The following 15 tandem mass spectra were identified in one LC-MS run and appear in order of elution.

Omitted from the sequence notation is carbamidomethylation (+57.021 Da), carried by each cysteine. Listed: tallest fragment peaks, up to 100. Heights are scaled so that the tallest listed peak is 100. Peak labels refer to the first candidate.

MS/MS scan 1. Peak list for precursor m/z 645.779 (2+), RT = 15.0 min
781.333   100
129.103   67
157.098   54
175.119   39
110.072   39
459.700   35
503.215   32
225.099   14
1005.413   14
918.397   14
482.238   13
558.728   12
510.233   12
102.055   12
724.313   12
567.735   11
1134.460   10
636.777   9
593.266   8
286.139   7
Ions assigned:
- y1 +R, 175.119
- y5, 593.266
- y6 +M, 724.313
- y7 +G, 781.333
- y8 +H, 918.397
- y8(2+), 459.700
- y9 +S, 1005.413
- y9(2+), 503.215
- y10 +E, 1134.460
- y10(2+), 567.735
- b2 +GV, 157.098
- b3 +E, 286.139
- b5 +SH, 510.233
- b11(2+), 558.728
- a2, 129.103
- a5, 482.238
- prec-H2O(2+), 636.777
- int. SH, 225.099
- immonium E, 102.055
- immonium H, 110.072
Best hit: GVESHGMMASER
Confidence: 99%
Formula: C50H83N17O19S2
Stretches of unproven order: G1-V2, M8-E11

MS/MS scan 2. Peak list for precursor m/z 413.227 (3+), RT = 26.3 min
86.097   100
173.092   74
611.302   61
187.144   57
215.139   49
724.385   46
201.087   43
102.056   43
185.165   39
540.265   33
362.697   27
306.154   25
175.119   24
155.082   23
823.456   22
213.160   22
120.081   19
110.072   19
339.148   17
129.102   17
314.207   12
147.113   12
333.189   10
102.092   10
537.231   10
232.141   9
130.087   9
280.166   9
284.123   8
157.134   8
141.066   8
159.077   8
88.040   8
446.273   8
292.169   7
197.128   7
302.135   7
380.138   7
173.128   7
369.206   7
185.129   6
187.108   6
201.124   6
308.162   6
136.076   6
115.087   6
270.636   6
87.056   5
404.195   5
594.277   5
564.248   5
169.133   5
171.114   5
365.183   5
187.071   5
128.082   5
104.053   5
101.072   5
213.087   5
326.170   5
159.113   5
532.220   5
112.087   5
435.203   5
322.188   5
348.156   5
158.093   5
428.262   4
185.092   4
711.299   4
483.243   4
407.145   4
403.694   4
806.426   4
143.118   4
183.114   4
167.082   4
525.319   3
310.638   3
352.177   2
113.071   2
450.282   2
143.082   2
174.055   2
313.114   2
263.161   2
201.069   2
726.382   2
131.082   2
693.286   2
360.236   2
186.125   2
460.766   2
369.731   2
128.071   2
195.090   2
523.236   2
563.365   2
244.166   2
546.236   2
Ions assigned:
- y1 +R, 175.119
- y2 +G, 232.141
- y4 +NH, 483.243
- y5 +G, 540.265
- y5(2+), 270.636
- y6 +A, 611.302
- y6(2+), 306.154
- y7 +L, 724.385
- y7(2+), 362.697
- y8 +V, 823.456
- b2 +AE, 201.087
- b3 +T, 302.135
- y1-NH3, 158.093
- y3-NH3, 352.177
- y5-NH3, 523.236
- y6-NH3, 594.277
- y8-NH3, 806.426
- b3-H2O, 284.123
- a2, 173.092
- int. LA-CO, 157.134
- int. LA, 185.129
- int. LV-CO, 185.165
- int. TL-CO, 187.144
- int. HG, 195.090
- int. TL-H2O, 197.128
- int. LV, 213.160
- int. TL, 215.139
- int. TLV, 314.207
- immonium L/I, 86.097
- immonium N, 87.056
- immonium E, 102.056
- immonium H, 110.072
- immonium R-NH3, 112.087
Best hit: AETLVLAGNHGR
Confidence: 99%
Formula: C52H88N18O17
Stretches of unproven order: A1-E2, N9-H10

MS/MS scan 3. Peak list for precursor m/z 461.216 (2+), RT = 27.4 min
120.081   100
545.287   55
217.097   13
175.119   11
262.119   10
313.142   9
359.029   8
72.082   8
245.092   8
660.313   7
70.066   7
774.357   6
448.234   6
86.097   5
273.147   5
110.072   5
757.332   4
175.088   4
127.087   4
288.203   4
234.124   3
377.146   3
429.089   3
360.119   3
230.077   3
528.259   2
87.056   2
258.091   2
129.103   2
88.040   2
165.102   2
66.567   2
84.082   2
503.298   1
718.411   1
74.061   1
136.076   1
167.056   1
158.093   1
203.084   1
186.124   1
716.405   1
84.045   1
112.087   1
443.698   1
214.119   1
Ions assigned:
- y1 +R, 175.119
- y2 +I, 288.203
- y3 +C, 448.234
- y4 +P, 545.287
- y4(2+), 273.147
- y5 +D, 660.313
- y6 +N, 774.357
- b2 +FN, 262.119
- b3 +D, 377.146
- y1-NH3, 158.093
- y4-NH3, 528.259
- y6-NH3, 757.332
- b2-NH3, 245.092
- b3-NH3, 360.119
- a2, 234.124
- int. ND, 230.077
- int. PC, 258.091
- immonium P, 70.066
- immonium L/I, 86.097
- immonium N, 87.056
- immonium D, 88.040
- immonium R-NH3, 112.087
- immonium F, 120.081
Best hit: FNDPCIR
Confidence: 99%
Formula: C39H60N12O12S
Stretches of unproven order: none

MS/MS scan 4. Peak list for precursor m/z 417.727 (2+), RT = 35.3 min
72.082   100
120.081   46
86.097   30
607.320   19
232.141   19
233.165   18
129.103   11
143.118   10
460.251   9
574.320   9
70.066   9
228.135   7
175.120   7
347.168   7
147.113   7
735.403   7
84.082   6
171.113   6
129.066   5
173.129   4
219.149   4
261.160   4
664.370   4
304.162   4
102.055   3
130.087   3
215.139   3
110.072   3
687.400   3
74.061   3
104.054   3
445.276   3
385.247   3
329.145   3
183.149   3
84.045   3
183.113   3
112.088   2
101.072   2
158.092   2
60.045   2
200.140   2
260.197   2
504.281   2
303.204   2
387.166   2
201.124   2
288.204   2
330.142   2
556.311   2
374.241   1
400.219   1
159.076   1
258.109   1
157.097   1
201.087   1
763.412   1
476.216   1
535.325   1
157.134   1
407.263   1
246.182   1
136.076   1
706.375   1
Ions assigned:
- y1 +R, 175.120
- y2 +G, 232.141
- y3 +D, 347.168
- y4 +I, 460.251
- y5 +F, 607.320
- y5(2+), 304.162
- y7 +GV, 763.412
- b2 +AG, 129.066
- b3 +V, 228.135
- y1-NH3, 158.092
- y3-NH3, 330.142
- a2, 101.072
- a3, 200.140
- int. GV-CO, 129.103
- int. GV, 157.097
- int. FI-CO, 233.165
- int. FI, 261.160
- immonium V, 72.082
- immonium L/I, 86.097
- immonium R-NH3, 112.088
- immonium F, 120.081
Best hit: AGVFIDGR
Confidence: 99%
Formula: C37H59N11O11
Stretches of unproven order: none
Probably mixed in: VAEQFLK [z=2] - y1 147.113, b2 171.113, y2 260.197, y3 407.263, y4 535.325, y5 664.370, y6 735.403

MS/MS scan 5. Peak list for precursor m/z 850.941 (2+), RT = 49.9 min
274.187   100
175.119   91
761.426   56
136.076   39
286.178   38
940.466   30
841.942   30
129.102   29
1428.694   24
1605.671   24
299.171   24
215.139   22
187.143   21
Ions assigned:
- y1 +R, 175.119
- y2 +V, 274.187
- b3 +ANL, 299.171
- b9, 940.466
- prec-H2O(2+), 841.942
Best hit: ANLAMARPDLSASEVR
Confidence: 90%
Formula: C70H121N23O24S
Stretches of unproven order: A1-L3, A4-D9, L10-E14

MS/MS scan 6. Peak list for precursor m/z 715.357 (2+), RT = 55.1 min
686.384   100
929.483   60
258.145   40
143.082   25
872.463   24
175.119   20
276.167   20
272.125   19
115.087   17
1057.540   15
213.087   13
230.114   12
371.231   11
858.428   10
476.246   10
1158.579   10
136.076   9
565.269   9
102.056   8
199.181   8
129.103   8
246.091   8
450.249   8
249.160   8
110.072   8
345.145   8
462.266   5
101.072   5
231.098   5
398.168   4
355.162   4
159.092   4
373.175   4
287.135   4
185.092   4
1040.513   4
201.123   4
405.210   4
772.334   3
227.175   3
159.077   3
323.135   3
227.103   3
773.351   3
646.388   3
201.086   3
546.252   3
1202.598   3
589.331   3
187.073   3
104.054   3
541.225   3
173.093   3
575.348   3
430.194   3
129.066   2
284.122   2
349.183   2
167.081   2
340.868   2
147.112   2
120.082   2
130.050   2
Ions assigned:
- y1 +R, 175.119
- y2 +T, 276.167
- y3 +E, 405.210
- y4 +A, 476.246
- y5 +L, 589.331
- y6 +P, 686.384
- y7 +W, 872.463
- y8 +G, 929.483
- y9 +Q, 1057.540
- y10 +T, 1158.579
- b2 +AA, 143.082
- b3 +E, 272.125
- b4 +T, 373.175
- y9-NH3, 1040.513
- b4-H2O, 355.162
- b6-NH3, 541.225
- a2, 115.087
- int. AE-CO, 173.093
- int. AE, 201.086
- int. ET-H2O, 213.087
- int. TQ, 230.114
- int. ET, 231.098
- int. TQG, 287.135
- int. AETQ, 430.194
- immonium Q, 101.072
- immonium E, 102.056
- immonium W, 159.092
Best hit: AAETQGWPLAETR
Confidence: 99%
Formula: C62H96N18O21
Stretches of unproven order: none

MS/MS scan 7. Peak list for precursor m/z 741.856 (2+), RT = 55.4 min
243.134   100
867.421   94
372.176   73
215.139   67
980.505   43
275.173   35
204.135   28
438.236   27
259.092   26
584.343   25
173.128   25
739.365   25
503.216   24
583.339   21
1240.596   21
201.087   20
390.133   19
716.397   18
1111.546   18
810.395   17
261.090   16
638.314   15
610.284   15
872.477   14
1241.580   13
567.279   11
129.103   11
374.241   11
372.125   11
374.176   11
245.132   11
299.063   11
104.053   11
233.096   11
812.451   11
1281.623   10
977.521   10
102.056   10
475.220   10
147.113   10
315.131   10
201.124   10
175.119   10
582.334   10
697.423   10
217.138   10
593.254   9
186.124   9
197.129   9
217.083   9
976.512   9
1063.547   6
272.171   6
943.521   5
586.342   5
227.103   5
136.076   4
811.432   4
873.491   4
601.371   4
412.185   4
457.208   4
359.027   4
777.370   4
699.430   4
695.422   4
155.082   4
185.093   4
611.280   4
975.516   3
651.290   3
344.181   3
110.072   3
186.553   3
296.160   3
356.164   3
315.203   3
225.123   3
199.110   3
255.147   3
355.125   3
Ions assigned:
- y1 +K, 147.113
- y2 +G, 204.135
- y3 +A, 275.173
- y4 +Y, 438.236
- y5 +E, 567.279
- y6 +A, 638.314
- y7 +T, 739.365
- y8 +A, 810.395
- y9 +G, 867.421
- y10 +L, 980.505
- y11 +M, 1111.546
- y12 +E, 1240.596
- b2 +IE, 243.134
- b3 +E, 372.176
- b4 +M, 503.216
- y1-H2O, 129.103
- y2-H2O, 186.124
- b2-H2O, 225.123
- a2, 215.139
- a3, 344.181
- a4, 475.220
- int. AE, 201.087
- int. ML-CO, 217.138
- int. EM-CO, 233.096
- int. ML, 245.132
- int. EE, 259.092
- int. EM, 261.090
- int. EML-H2O, 356.164
- int. EEM-H2O, 372.125
- int. EML, 374.176
- int. EEM, 390.133
- immonium E, 102.056
- immonium M, 104.053
- immonium Y, 136.076
Best hit: IEEMLGATAEYAGK
Confidence: 90%
Formula: C64H103N15O23S
Stretches of unproven order: I1-E2

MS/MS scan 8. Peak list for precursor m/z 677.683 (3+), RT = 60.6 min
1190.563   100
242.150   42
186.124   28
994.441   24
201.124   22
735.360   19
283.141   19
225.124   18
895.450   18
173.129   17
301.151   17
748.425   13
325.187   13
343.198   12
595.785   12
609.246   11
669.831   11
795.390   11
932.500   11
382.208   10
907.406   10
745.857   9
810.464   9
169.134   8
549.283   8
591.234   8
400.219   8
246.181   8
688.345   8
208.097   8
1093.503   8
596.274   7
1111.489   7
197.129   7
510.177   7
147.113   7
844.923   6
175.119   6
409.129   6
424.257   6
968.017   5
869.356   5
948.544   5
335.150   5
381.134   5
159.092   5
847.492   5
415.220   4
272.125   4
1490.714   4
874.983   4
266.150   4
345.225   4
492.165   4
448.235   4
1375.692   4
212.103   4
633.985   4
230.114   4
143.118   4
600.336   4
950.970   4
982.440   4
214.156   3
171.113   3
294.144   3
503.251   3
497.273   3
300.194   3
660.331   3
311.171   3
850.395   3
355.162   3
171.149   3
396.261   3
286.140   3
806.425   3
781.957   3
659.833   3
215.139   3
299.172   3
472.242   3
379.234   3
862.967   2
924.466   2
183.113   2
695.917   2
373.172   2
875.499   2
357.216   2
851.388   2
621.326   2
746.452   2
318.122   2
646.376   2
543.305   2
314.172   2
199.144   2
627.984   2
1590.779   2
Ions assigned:
- y1 +R, 175.119
- y2 +C, 335.150
- y3 +I, 448.235
- y4 +T, 549.283
- y5 +W, 735.360
- y6 +D, 850.395
- y7 +G, 907.406
- y8 +S, 994.441
- y9 +V, 1093.503
- y10 +P, 1190.563
- y10(2+), 595.785
- y11(2+) +K, 659.833
- y12 +G, 1375.692
- y12(2+), 688.345
- y13 +D, 1490.714
- y13(2+), 745.857
- y14(2+) +V, 795.390
- y15(2+) +V, 844.923
- y16(2+) +T, 895.450
- b2 +IQ, 242.150
- b3 +T, 343.198
- y2-NH3, 318.122
- y17-NH3(2+), 950.970
- b2-NH3, 225.124
- b3-H2O, 325.187
- b4-H2O, 424.257
- a2, 214.156
- int. PV-CO, 169.134
- int. VV-CO, 171.149
- int. TV-CO, 173.129
- int. TV-H2O, 183.113
- int. GK, 186.124
- int. PV, 197.129
- int. VV, 199.144
- int. TV, 201.124
- int. QT-H2O, 212.103
- int. TI, 215.139
- int. QT, 230.114
- int. VDG, 272.125
- int. TVV, 300.194
- int. DGK, 301.151
- int. VVD, 314.172
- int. VDGK, 400.219
- int. TVVD, 415.220
- immonium W, 159.092
- y11(2+)+i, 660.331
Best hit: IQTVVDGKPVSGDWTICR
Confidence: 99%
Formula: C88H143N25O28S
Stretches of unproven order: I1-Q2

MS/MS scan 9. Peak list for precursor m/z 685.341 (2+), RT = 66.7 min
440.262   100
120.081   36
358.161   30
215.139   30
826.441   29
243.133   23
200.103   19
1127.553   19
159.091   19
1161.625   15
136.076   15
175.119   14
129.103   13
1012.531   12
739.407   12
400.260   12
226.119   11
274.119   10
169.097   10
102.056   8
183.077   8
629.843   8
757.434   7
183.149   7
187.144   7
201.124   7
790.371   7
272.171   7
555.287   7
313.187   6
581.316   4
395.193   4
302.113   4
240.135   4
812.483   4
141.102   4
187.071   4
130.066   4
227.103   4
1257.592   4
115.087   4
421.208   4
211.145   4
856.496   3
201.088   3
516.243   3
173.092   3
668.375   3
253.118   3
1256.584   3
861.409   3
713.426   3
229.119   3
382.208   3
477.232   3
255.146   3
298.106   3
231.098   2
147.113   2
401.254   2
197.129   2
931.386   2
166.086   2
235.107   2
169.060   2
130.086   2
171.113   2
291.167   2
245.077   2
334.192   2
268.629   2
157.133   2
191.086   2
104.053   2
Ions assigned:
- y1 +R, 175.119
- y2 +P, 272.171
- y4 +PA, 440.262
- y5 +D, 555.287
- y6 +L, 668.375
- y7 +A, 739.407
- y8 +S, 826.441
- y9 +W, 1012.531
- y10 +D, 1127.553
- y11 +E, 1256.584
- b2 +IE, 243.133
- b3 +D, 358.161
- y2-NH3, 255.146
- a2, 215.139
- int. PA-CO, 141.102
- int. PA, 169.097
- int. LD-CO, 201.124
- int. LD, 229.119
- int. ED, 245.077
- int. WS, 274.119
- int. DW, 302.113
- immonium E, 102.056
- immonium W, 159.091
- y11+i, 1257.592
Best hit: IEDWSALDPAPR
Confidence: 99%
Formula: C61H92N16O20
Stretches of unproven order: P9-A10

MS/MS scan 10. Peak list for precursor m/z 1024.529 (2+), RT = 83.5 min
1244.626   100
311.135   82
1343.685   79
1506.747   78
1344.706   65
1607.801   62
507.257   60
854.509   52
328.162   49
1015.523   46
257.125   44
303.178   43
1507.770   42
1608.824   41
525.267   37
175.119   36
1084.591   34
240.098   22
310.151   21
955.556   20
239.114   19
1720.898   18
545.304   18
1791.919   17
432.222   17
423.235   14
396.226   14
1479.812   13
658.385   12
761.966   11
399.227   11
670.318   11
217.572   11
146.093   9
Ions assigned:
- y1 +R, 175.119
- y2 +Q, 303.178
- y3 +E, 432.222
- y4 +L, 545.304
- y5 +I, 658.385
- y7 +PV, 854.509
- y8 +T, 955.556
- y9 +E, 1084.591
- y10 +C, 1244.626
- y11 +V, 1343.685
- y12 +Y, 1506.747
- y13 +T, 1607.801
- y14 +L, 1720.898
- y15 +A, 1791.919
- b2 +QQ, 257.125
- b3 +A, 328.162
- b2-H2O, 239.114
- b2-NH3, 240.098
- b3-H2O, 310.151
- b3-NH3, 311.135
- b4-H2O, 423.235
- b5-NH3, 525.267
- prec-H2O(2+), 1015.523
Best hit: QQALTYVCETPVILEQR
Confidence: 99%
Formula: C89H146N24O29S
Stretches of unproven order: P11-V12

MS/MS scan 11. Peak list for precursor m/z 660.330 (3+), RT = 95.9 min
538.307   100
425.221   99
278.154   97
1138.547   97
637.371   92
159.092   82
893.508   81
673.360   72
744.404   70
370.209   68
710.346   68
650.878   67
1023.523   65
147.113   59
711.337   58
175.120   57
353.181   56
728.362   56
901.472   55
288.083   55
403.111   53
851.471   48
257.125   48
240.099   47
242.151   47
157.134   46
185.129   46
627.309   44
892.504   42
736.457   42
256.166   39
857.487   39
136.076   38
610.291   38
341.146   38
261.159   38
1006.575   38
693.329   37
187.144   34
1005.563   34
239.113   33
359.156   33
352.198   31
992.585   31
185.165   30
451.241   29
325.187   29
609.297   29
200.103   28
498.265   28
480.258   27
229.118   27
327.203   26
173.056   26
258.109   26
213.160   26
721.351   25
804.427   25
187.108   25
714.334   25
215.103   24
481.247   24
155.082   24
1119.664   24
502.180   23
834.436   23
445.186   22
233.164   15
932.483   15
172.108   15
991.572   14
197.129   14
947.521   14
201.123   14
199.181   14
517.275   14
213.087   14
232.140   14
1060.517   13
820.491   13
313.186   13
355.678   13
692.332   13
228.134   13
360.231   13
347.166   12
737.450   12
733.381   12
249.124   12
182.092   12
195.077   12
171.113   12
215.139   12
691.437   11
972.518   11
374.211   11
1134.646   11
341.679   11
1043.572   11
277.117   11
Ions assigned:
- y1 +K, 147.113
- y2 +M, 278.154
- y3 +F, 425.221
- y4 +L, 538.307
- y5 +V, 637.371
- y7 +DV, 851.471
- y9 +GD, 1023.523
- y10 +D, 1138.547
- b2 +QQ, 257.125
- b3 +I, 370.209
- b4 +Q, 498.265
- b5 +E, 627.309
- b6 +T, 728.362
- y7-NH3, 834.436
- b2-H2O, 239.113
- b2-NH3, 240.099
- b3-H2O, 352.198
- b3-NH3, 353.181
- b4-H2O, 480.258
- b4-NH3, 481.247
- b5-H2O, 609.297
- b5-NH3, 610.291
- b6-H2O, 710.346
- b6-NH3, 711.337
- int. DG, 173.056
- int. VL-CO, 185.165
- int. DV-CO, 187.108
- int. TI-CO, 187.144
- int. TI-H2O, 197.129
- int. ID-CO, 201.123
- int. VL, 213.160
- int. DV, 215.103
- int. TI, 215.139
- int. ID, 229.118
- int. LF-CO, 233.164
- int. QI, 242.151
- int. QE, 258.109
- int. LF, 261.159
- int. DGD, 288.083
- int. QET-H2O, 341.146
- int. QET, 359.156
- int. VLF, 360.231
- int. DGDD, 403.111
Best hit: QQIQETIDGDDVVLFMK
Confidence: 99%
Formula: C86H139N21O30S
Stretches of unproven order: G9-D10, D11-V12
Probably mixed in: EFWLAGVAEAAR [z=2] - y1 175.120, b2 277.117, y5 517.275, y7 673.360, y8 744.404, y9 857.487

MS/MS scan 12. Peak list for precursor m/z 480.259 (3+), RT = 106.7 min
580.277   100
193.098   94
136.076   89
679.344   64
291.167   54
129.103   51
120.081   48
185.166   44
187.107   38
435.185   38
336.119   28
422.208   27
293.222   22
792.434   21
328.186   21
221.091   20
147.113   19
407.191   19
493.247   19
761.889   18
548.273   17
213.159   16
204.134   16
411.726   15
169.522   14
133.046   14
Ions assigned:
- y1 +K, 147.113
- y2 +G, 204.134
- y3 +S, 291.167
- y4 +M, 422.208
- y5 +A, 493.247
- y6 +S, 580.277
- y7 +V, 679.344
- y8 +I, 792.434
- b2 +GY, 221.091
- b3 +D, 336.119
- b4 +V, 435.185
- b5 +I, 548.273
- y1-H2O, 129.103
- y2-NH3, 187.107
- a2, 193.098
- a4, 407.191
- int. VI-CO, 185.166
- int. VI, 213.159
- int. DVI, 328.186
- immonium Y, 136.076
Best hit: GYDVIVIVSAMSGK
Confidence: 99%
Formula: C64H107N15O20S
Stretches of unproven order: G1-Y2

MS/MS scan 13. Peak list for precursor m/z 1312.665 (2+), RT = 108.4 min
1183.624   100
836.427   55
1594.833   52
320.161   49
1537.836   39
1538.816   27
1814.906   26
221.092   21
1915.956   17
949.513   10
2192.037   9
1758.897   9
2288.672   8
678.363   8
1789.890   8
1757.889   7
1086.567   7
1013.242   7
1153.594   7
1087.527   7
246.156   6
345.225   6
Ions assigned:
- y2 +AR, 246.156
- y3 +V, 345.225
- y6 +FGE, 678.363
- y8 +GT, 836.427
- y9 +I, 949.513
- y10 +H, 1086.567
- y11 +P, 1183.624
- y15, 1537.836
- y16 +G, 1594.833
- y17 +Y, 1757.889
- y18 +G, 1814.906
- y19 +T, 1915.956
- b2 +GY, 221.092
- b3 +V, 320.161
- b10, 1087.527
- y17+i, 1758.897
Best hit: GYVLFETGYGPSGLPHIGTFGEVAR
Confidence: 99%
Formula: C122H178N30O35
Stretches of unproven order: G1-Y2, L4-E6, P11-L14, G18-T19, F20-E22, A24-R25

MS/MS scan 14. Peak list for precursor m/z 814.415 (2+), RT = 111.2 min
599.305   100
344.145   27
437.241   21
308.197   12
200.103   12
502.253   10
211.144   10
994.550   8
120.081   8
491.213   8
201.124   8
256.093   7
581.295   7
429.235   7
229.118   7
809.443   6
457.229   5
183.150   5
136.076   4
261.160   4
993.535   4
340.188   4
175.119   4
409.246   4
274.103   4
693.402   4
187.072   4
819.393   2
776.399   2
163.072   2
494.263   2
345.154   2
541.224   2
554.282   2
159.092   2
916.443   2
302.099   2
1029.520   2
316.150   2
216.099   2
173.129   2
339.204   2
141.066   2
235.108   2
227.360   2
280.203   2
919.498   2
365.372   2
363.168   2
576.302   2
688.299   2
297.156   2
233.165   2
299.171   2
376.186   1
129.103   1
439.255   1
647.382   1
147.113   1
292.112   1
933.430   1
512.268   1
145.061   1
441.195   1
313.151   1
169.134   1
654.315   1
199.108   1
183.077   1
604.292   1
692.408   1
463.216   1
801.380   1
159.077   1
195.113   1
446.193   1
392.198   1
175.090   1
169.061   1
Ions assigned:
- y2 +GS, 163.072
- y3 +E, 292.112
- y5 +PL, 502.253
- y6 +P, 599.305
- y8 +PL, 809.443
- b2 +ID, 229.118
- b3 +D, 344.145
- b4 +I, 457.229
- b5 +F, 604.292
- b7 +SQ, 819.393
- b8 +P, 916.443
- b9 +L, 1029.520
- y2-H2O, 145.061
- y3-H2O, 274.103
- y6-H2O, 581.295
- y9-H2O, 919.498
- b7-H2O, 801.380
- a2, 201.124
- a3, 316.150
- a4, 429.235
- a5, 576.302
- int. EG-CO, 159.077
- int. EG-H2O, 169.061
- int. PL-CO, 183.150
- int. EG, 187.072
- int. PP, 195.113
- int. PL, 211.144
- int. SQ, 216.099
- int. IF-CO, 233.165
- int. FS, 235.108
- int. IF, 261.160
- int. PLP, 308.197
- int. SQP, 313.151
- int. QPL, 339.204
- int. PLE, 340.188
- int. FSQ-H2O, 345.154
- int. FSQ, 363.168
- int. DIF, 376.186
- int. PPLE, 437.241
- int. DIFS, 463.216
- int. DDIF, 491.213
- int. PPLEG, 494.263
- immonium F, 120.081
Best hit: IDDIFSQPLPPLEGS
Confidence: 99%
Formula: C74H114N16O25
Stretches of unproven order: I1-D2, S6-Q7, P11-L12, G14-S15

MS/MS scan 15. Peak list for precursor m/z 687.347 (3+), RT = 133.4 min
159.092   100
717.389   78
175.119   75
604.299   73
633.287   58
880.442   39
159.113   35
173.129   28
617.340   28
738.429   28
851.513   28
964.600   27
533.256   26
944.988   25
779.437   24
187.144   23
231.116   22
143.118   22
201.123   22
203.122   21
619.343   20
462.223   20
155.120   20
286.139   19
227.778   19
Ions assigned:
- y4, 462.223
- y5 +A, 533.256
- y6 +A, 604.299
- y7 +I, 717.389
- y8 +Y, 880.442
- a2, 187.144
Best hit: TLNFYDELALYIAAGEEK
Confidence: 90%
Formula: C95H142N20O31
Stretches of unproven order: T1-L10, G15-K18

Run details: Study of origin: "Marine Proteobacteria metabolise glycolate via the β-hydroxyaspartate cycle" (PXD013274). The analysed material came from Paracoccus denitrificans PD1222. The study asks how marine Proteobacteria assimilate glyoxylate derived from glycolate, and proposes the β-hydroxyaspartate cycle. The proteome of Paracoccus denitrificans grown on glycolate was compared with growth on succinate, with four replicate cultures per carbon source. Recorded for this sample: strain: PD1222; material: cells; time: mid-exponential phase; extract: SDS lysate, tryptic peptides (SP3). The protein sample was treated with trypsin for digestion. These spectra were measured on Q Exactive.